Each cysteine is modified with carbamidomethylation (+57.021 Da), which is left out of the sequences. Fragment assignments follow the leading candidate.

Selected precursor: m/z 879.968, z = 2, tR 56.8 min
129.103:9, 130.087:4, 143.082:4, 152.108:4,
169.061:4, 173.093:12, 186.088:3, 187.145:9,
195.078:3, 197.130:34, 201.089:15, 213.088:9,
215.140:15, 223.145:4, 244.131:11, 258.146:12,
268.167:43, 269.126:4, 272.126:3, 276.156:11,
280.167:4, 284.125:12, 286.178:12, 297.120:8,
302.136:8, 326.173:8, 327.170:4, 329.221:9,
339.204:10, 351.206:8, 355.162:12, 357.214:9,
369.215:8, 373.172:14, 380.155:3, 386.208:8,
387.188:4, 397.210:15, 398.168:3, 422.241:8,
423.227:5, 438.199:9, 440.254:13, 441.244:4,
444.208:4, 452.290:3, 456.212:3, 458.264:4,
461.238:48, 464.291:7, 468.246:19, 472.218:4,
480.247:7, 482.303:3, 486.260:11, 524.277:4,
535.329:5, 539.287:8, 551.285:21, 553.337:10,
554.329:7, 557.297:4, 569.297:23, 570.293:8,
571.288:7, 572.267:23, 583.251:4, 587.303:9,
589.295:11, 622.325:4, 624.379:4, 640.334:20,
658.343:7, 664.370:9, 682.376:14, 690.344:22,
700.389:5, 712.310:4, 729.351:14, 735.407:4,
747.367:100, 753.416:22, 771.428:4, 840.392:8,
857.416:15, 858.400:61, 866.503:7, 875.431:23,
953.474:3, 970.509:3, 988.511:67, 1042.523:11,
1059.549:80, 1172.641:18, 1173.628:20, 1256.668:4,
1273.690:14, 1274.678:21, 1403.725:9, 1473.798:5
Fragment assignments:
ion	m/z
y(2)	276.156
y(4)	461.238
y(5)	589.295
y(6)	690.344
y(7)	747.367
y(8)	875.431
y(9)	988.511
y(10)	1059.549
y(11)	1172.641
y(12)	1273.690
b(2)	215.140
b(3)	286.178
b(4)	357.214
b(5)	486.260
b(6)	587.303
b(7)	700.389
b(8)	771.428
y(1)-H2O	129.103
y(1)-NH3	130.087
y(2)-H2O	258.146
y(3)-H2O	386.208
y(3)-NH3	387.188
y(4)-NH3	444.208
y(5)-H2O	571.288
y(5)-NH3	572.267
y(7)-H2O	729.351
y(8)-H2O	857.416
y(8)-NH3	858.400
y(9)-H2O	970.509
y(10)-NH3	1042.523
b(2)-H2O	197.130
b(3)-H2O	268.167
b(4)-H2O	339.204
b(5)-H2O	468.246
b(6)-H2O	569.297
b(7)-H2O	682.376
b(8)-H2O	753.416
b(9)-H2O	866.503
a(2)	187.145
a(4)	329.221
a(5)	458.264
int AA	143.082
int TA	173.093
int QG	186.088
int AE	201.089
int TAA	244.131
int AAE	272.126
int AET-H2O	284.125
int AET	302.136
int TAAE	373.172
Proposed peptide: LTAAETLALQGTQGQEK, almost certain
Mods: none
Molecular formula: C74H127N21O28
Calculated mass: 1757.9159 Da
Backbone bonds with an ion: 13 of 16
Protein: Zinc finger protein 232 (ZNF232, Q9UNY5)
Protein's organism: Homo sapiens
Neutral mass: 1757.921 Da
Order not fixed by the main ion series: L1-T2, G14-Q15, E16-K17

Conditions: The biological material was derived from Homo sapiens. Precursors were fragmented using HCD.